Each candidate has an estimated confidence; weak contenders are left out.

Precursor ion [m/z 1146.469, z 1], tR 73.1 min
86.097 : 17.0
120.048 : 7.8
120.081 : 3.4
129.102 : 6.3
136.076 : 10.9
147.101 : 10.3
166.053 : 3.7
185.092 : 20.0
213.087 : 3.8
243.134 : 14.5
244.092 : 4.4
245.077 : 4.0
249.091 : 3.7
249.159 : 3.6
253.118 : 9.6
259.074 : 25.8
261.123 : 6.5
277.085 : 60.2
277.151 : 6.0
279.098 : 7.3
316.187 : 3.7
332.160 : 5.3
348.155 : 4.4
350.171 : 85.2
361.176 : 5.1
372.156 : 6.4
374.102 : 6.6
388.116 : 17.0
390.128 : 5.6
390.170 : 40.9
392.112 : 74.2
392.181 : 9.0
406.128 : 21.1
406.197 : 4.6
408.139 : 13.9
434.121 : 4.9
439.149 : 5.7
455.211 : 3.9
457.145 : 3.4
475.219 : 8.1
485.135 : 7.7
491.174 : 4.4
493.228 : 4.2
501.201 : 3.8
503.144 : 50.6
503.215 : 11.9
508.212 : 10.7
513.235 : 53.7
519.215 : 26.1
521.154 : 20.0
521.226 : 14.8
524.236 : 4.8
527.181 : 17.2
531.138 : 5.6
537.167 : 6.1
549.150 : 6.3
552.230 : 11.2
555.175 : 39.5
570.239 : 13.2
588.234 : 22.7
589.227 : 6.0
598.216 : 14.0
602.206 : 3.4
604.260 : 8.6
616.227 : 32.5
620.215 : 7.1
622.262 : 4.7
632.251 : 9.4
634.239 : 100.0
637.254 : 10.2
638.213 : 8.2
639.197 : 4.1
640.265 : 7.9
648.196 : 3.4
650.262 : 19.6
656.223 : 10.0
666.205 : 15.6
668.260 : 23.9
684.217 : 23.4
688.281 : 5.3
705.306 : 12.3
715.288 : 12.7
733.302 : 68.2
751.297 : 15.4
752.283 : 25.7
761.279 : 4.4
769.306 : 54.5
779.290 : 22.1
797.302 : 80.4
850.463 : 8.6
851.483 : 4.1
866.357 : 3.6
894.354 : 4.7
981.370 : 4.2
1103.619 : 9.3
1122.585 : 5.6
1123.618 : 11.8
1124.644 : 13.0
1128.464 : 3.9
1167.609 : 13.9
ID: LEM(ox)EDYPSF
Match confidence: firm, 99%
Chemical formula: C51H71N9O19S
Bonds covered: 6 of 8
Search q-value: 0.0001
Protein match: Protein AATF (AATF, Q9NY61)
Species: Homo sapiens
Precursor neutral mass: 1145.462 Da
Order not shown by the fragments: L1-E2, S8-F9
Fragment assignments: imm(L/I) = 86.097 | imm(F) = 120.081 | imm(Y) = 136.076 | b2 = 243.134 | y2 = 253.118 | y3-H2O = 332.160 | internal-YPS = 348.155 | y3 = 350.171 | internal-M(ox)ED-H2O = 374.102 | internal-EM(ox)E-H2O = 388.116 | internal-EDY-H2O = 390.128 | b3 = 390.170 | internal-M(ox)ED = 392.112 | internal-EM(ox)E = 406.128 | internal-EDY = 408.139 | b4-CH4SO = 455.211 | b4-H2O = 501.201 | y4 = 513.235 | b4 = 519.215 | internal-EM(ox)ED = 521.154 | internal-M(ox)EDY = 555.175 | b5-CH4SO = 570.239 | b5-H2O = 616.227 | b5 = 634.239 | b6-CH4SO = 733.302 | a6 = 769.306 | b6-H2O = 779.290 | b6 = 797.302 | a7 = 866.357 | b7 = 894.354 | precursor-H2O = 1128.464

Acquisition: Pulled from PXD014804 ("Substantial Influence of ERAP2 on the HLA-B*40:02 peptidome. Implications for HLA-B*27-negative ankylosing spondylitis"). This one is from Homo sapiens. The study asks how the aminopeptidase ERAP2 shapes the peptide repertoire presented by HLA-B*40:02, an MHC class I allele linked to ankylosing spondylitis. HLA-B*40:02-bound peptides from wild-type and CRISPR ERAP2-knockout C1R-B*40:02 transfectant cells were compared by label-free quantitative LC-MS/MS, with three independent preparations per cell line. Experimental condition: strain: HMy2.C1R transfected with HLA-B*40:02; material: B lymphoblastoid cells; extract: HLA class I-bound peptides (W6/32 immunoaffinity, acid elution). Prep note: protease digestion skipped. Setup: Q Exactive, HCD.